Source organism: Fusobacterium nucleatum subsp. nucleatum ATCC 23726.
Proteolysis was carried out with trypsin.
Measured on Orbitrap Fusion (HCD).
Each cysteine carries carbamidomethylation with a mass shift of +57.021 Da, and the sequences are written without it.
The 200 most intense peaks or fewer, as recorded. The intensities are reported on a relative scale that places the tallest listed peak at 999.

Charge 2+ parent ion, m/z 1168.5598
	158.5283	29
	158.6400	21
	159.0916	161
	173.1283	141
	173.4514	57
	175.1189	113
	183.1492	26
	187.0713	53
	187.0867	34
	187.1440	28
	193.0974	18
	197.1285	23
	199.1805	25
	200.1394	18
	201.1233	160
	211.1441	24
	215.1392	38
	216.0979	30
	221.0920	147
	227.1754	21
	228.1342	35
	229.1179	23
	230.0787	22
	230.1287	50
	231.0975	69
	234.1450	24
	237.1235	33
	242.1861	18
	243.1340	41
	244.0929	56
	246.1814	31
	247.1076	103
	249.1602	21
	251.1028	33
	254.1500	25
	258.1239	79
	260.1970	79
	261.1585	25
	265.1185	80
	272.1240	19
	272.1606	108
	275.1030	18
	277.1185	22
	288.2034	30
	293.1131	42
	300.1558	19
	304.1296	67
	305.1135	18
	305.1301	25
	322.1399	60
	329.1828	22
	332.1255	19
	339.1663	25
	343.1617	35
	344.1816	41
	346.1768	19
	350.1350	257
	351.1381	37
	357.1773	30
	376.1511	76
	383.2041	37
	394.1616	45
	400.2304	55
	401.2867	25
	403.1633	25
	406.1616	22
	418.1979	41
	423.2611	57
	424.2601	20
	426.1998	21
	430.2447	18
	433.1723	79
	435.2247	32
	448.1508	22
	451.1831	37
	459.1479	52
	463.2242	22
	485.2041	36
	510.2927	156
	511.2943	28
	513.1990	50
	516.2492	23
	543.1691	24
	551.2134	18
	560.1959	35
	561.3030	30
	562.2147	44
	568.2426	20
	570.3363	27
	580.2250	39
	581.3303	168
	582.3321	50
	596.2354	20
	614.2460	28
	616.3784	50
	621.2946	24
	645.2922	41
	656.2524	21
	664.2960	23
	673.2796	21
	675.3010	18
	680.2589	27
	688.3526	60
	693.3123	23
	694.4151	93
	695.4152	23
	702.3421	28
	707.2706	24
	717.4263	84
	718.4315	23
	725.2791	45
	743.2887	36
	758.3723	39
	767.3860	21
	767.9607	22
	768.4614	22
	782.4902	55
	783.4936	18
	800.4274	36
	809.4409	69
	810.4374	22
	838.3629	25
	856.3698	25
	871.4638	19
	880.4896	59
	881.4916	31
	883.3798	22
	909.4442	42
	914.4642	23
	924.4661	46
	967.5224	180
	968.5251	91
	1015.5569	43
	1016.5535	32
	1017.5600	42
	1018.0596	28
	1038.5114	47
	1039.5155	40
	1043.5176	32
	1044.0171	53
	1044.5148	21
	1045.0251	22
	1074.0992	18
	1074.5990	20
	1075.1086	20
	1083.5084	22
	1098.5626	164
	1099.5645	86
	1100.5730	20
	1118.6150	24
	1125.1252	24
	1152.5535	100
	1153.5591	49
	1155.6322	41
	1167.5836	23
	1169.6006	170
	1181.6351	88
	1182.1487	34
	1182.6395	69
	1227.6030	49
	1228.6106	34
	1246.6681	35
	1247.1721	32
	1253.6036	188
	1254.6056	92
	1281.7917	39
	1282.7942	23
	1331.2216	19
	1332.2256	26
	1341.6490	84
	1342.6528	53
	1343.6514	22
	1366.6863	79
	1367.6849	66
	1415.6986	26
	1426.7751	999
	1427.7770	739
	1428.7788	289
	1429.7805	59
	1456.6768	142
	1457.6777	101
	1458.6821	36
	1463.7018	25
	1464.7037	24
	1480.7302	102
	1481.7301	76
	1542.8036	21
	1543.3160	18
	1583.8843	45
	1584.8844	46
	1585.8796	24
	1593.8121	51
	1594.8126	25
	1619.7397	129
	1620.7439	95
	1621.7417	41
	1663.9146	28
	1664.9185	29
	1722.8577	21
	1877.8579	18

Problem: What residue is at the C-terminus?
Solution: K (lysine).

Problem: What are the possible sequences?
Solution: YGEYTELNLTNNDDIASYLK (confidence 0.90)

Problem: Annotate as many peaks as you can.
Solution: 260.1970 -> y(2) +LK; 423.2611 -> y(3) +Y; 510.2927 -> y(4) +S; 581.3303 -> y(5) +A; 694.4151 -> y(6) +I; 809.4409 -> y(7) +D; 924.4661 -> y(8) +D; 1038.5114 -> y(9) +N; 1152.5535 -> y(10) +N; 1253.6036 -> y(11) +T; 1366.6863 -> y(12) +L; 1480.7302 -> y(13) +N; 1593.8121 -> y(14) +L; 1722.8577 -> y(15) +E; 221.0920 -> b(2) +YG; 350.1350 -> b(3) +E; 513.1990 -> b(4) +Y; 614.2460 -> b(5) +T; 743.2887 -> b(6) +E; 856.3698 -> b(7) +L; 1083.5084 -> b(9) +NL; 242.1861 -> y(2)-H2O; 1463.7018 -> y(13)-NH3; 332.1255 -> b(3)-H2O; 596.2354 -> b(5)-H2O; 725.2791 -> b(6)-H2O; 838.3629 -> b(7)-H2O; 193.0974 -> a(2); 322.1399 -> a(3); 485.2041 -> a(4); 254.1500 -> internal IAS-H2O; 272.1606 -> internal IAS; 300.1558 -> internal DIA; 329.1828 -> internal NLT; 339.1663 -> internal ELN-H2O; 344.1816 -> internal TEL; 357.1773 -> internal ELN; 376.1511 -> internal EYT-H2O; 394.1616 -> internal EYT; 435.2247 -> internal IASY; 451.1831 -> internal GEYT; 459.1479 -> internal NNDD; 351.1381 -> b(3) iso1; 424.2601 -> y(3) iso1; 511.2943 -> y(4) iso1; 582.3321 -> y(5) iso1; 695.4152 -> y(6) iso1; 810.4374 -> y(7) iso1; 1039.5155 -> y(9) iso1; 1153.5591 -> y(10) iso1; 1254.6056 -> y(11) iso1; 1367.6849 -> y(12) iso1; 1464.7037 -> y(13)-NH3 iso1; 1481.7301 -> y(13) iso1; 1594.8126 -> y(14) iso1

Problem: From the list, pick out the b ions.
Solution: b2, b3, b4, b5, b6, b7 and b9.

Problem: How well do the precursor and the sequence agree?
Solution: Error +8.3 ppm vs. calculated m/z 1168.5501.